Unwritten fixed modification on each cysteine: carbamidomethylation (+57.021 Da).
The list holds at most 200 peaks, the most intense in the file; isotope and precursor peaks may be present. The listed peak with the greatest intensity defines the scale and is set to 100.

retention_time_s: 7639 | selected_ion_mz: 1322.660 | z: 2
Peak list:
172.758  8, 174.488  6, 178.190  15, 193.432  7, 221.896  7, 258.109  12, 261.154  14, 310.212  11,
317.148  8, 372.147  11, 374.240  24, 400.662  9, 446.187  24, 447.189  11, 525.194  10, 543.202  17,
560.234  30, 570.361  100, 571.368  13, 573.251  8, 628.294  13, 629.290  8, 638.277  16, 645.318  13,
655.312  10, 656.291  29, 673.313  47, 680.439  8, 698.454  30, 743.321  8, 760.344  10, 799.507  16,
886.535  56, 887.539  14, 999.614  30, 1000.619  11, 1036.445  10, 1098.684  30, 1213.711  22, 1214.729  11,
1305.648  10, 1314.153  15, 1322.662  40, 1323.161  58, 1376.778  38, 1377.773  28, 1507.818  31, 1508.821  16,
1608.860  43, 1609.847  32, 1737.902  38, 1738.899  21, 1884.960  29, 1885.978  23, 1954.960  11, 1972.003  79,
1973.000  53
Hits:
* TSQENISFETMYDVLSTKPVLNK (prob. 99%)
Modifications: none
Calculated monoisotopic mass: 2643.3102 Da
Cleavages seen: 18 of 22
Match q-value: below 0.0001
Protein: Acid ceramidase (ASAH1, Q13510)
Organism: Homo sapiens
Precursor neutral mass: 2643.305 Da
Order taken from the database: T1-Q3, P19-V20, N22-K23
Identified fragments: 570.361 y5, 1972.003 y17, 1323.161 parent++ 13C, 886.535 y8, 1973.000 y17 13C, 673.313 b6, 1608.860 y14, 1322.662 parent++, 1737.902 y15, 1376.778 y12, 1507.818 y13, 698.454 y6, 560.234 b5, 999.614 y9, 1098.684 y10, 656.291 b6-NH3, 1884.960 y16, 1377.773 y12 13C, 446.187 b4, 374.240 y3, 1885.978 y16 13C, 1213.711 y11, 1738.899 y15 13C, 543.202 b5-NH3, 799.507 y7, 1508.821 y13 13C, 1314.153 parent-NH3++, 261.154 y2, 887.539 y8 13C, 645.318 a6, 571.368 y5 13C, 258.109 int. QE, 1954.960 y17-NH3, 310.212 int. PVL, 1000.619 y9 13C, 447.189 b4 13C, 760.344 b7, 1036.445 b9, 655.312 b6-H2O, 317.148 b3, 743.321 b7-NH3

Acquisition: Derived from Homo sapiens. The sample: material: retinal pigment epithelium, organelle-enriched fraction; clinical group: early AMD (Minnesota Grading System stage 2). For digestion, trypsin was used. Spectra were acquired on Orbitrap Fusion Lumos.